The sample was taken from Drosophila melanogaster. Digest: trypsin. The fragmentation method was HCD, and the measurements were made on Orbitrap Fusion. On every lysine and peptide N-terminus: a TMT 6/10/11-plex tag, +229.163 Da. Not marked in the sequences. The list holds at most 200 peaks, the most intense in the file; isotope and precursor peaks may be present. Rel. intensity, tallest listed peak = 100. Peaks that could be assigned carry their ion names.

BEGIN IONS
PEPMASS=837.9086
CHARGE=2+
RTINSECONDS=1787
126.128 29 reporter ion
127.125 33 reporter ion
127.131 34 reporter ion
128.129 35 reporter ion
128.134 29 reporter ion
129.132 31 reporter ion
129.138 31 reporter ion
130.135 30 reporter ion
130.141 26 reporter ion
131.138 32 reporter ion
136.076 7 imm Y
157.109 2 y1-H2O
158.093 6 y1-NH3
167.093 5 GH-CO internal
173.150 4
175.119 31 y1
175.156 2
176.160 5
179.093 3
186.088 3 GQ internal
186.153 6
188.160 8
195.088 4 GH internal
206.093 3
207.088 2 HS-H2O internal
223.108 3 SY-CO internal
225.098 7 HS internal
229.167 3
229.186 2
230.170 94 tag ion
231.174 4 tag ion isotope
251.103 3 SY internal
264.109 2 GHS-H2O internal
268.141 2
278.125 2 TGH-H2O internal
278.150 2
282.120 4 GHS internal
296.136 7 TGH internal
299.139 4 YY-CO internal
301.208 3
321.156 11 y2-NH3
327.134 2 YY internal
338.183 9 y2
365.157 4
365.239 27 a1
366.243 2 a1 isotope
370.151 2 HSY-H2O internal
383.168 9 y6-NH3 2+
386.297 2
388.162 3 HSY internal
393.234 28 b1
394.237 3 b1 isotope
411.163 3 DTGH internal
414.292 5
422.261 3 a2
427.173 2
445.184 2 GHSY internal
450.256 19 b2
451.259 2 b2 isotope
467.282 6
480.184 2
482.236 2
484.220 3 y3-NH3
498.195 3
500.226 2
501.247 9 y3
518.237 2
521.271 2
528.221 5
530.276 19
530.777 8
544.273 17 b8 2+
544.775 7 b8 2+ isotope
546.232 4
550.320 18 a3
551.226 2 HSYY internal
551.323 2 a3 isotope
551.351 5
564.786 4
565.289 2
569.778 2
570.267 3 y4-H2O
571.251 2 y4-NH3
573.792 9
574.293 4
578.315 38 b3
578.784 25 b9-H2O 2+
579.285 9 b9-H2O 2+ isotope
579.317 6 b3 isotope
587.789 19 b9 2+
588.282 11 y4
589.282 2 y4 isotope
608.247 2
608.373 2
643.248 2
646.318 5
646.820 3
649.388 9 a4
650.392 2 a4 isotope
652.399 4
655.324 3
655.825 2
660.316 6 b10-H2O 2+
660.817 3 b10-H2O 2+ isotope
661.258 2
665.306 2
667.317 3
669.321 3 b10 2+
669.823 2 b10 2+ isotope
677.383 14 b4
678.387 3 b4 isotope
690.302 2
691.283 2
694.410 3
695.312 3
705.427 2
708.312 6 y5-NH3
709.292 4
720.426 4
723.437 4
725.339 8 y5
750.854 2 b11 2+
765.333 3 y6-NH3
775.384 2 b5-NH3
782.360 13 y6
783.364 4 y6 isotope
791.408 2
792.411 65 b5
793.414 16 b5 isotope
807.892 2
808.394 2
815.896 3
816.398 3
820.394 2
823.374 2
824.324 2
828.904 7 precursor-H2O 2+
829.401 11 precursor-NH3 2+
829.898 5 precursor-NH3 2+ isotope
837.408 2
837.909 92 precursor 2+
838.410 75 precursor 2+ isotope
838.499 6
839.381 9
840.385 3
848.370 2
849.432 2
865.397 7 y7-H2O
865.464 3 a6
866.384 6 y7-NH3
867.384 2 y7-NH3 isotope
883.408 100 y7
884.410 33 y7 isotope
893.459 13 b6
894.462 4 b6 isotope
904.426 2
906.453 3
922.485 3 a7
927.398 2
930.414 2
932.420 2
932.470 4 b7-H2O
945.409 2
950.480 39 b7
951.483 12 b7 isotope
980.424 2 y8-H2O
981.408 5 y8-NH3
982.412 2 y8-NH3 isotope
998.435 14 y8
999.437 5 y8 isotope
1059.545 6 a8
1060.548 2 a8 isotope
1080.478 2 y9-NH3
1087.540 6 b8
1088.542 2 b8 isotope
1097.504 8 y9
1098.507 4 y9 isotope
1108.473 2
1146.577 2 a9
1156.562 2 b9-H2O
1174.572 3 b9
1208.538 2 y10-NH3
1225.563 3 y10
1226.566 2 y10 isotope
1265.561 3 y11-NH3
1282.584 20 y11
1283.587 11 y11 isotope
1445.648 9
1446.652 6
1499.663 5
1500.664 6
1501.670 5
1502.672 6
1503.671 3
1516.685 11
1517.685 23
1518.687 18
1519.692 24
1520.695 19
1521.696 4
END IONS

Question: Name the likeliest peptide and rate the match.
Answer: YGQVDTGHSYYR 99%